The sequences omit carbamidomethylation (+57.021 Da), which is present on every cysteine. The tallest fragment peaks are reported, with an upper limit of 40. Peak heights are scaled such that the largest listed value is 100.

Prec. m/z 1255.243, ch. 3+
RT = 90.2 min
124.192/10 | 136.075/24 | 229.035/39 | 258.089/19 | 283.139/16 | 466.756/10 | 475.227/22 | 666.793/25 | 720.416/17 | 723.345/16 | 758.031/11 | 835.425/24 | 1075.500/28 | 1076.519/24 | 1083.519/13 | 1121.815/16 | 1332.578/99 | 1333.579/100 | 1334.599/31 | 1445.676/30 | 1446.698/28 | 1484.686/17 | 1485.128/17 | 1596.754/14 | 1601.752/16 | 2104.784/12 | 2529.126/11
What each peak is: 1333.579 [y(12) 13C] | 1332.578 [y(12)] | 1445.676 [y(13)] | 1075.500 [y(10)] | 666.793 [y(12)^2] | 835.425 [b(7)] | 475.227 [y(4)] | 258.089 [int(PC)] | 720.416 [b(6)] | 1601.752 [y(15)] | 723.345 [y(13)^2]
First choice: HQVLLEDPEQEGSAEEEELGVLPCPSTSLDGENR
Confidence: 0.60
Lower-ranked matches: anything else [0.40]

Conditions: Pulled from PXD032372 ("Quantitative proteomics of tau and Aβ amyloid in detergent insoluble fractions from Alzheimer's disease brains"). Organism: Homo sapiens. Sample details: material: frontal cortex; clinical group: Alzheimer's disease. The protease used was trypsin. Instrument = Orbitrap Eclipse; fragmentation = HCD.